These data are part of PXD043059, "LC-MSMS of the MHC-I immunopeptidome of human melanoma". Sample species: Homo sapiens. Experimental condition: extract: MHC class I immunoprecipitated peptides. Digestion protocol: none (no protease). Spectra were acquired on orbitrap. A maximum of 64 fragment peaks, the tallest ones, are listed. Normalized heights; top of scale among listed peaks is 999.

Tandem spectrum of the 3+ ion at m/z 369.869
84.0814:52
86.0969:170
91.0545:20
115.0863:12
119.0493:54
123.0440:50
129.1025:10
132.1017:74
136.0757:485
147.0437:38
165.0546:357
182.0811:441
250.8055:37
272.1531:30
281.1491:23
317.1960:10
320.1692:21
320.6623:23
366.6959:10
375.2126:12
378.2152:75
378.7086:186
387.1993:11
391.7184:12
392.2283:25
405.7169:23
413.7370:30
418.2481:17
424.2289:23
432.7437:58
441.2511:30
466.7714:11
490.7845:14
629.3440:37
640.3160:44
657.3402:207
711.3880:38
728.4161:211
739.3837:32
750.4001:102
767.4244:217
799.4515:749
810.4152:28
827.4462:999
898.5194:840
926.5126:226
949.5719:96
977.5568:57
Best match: RTERNVAVY
ID confidence: 99%
PTMs: none
Matched intensity: 70%
Backbone bonds with an ion: 6 of 8
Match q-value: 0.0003
From protein: Glycerol-3-phosphate acyltransferase 1, mitochondrial (GPAM, Q9HCL2)
Protein positions: 762-770
Protein's organism: Homo sapiens
Precursor neutral mass: 1106.585 Da
Ion assignments: imm Y = 136.0757 | y1 = 182.0811 | b4^2 = 272.1531 | y2 = 281.1491 | b5-H2O^2 = 320.1692 | b5-NH3^2 = 320.6623 | b6^2 = 378.7086 | b3 = 387.1993 | b7-NH3^2 = 405.7169 | a5 = 629.3440 | b5-NH3 = 640.3160 | b5 = 657.3402 | b6-NH3 = 739.3837 | a7 = 799.4515 | b7-NH3 = 810.4152 | b7 = 827.4462 | a8 = 898.5194 | b8 = 926.5126